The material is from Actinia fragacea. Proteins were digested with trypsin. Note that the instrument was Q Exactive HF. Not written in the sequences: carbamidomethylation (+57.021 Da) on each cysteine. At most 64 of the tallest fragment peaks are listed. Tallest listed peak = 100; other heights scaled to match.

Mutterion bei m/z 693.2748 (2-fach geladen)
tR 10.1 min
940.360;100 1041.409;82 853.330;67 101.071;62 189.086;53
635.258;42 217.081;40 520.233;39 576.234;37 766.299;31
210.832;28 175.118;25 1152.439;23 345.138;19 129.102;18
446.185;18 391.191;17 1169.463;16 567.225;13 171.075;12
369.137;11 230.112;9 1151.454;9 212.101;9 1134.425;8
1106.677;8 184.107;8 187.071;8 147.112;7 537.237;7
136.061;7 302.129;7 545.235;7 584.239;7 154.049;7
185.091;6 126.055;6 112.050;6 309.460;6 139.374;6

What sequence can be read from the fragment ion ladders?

A neutral mass of 1384.535 Da follows from the precursor at m/z 693.2748 with charge 2+.

For the y series, read from the C-terminus and start from water plus a proton (19.018):
y1 175.118: +156.100 = R
y3 391.191: +216.073 = maybe D + T, or E + S; order not shown
y4 520.233: +129.042 = E
y5 635.258: +115.025 = D
y6 766.299: +131.041 = M
y7 853.330: +87.031 = S
y8 940.360: +87.030 = S
y9 1041.409: +101.049 = T
y10 1169.463: +128.054 = Q
What remains between the final y ion and the whole peptide (MH+)? 216.08 = maybe D + T, or E + S; order not shown

b series, reading in from the N-terminus, initial value a proton (1.007):
b2 217.081: +216.074 = maybe D + T, or E + S; order not shown
b3 345.138: +128.057 = Q
b4 446.185: +101.047 = T

That gives <gap 216.074>QTSSMDE<gap 216.073>R; these steps do not settle the rest.

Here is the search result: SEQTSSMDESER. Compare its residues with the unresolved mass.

216.074 Da is SE, whose residues add up to 216.075.
216.073 Da is SE, whose residues add up to 216.075.
Whole peptide: calculated 1384.541 Da, measured 1384.535.

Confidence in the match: confident, 99%
Explained peaks: 175.118 (y1 +R); 391.191 (y3 +SE); 520.233 (y4 +E); 635.258 (y5 +D); 766.299 (y6 +M); 853.330 (y7 +S); 940.360 (y8 +S); 1041.409 (y9 +T); 1169.463 (y10 +Q); 217.081 (b2 +SE); 345.138 (b3 +Q); 446.185 (b4 +T); 1151.454 (y10-H2O); 1152.439 (y10-NH3); 576.234 (y10-H2O++); 189.086 (a2); 212.101 (internal-QT-H2O); 230.112 (internal-QT); 101.071 (Imm-Q)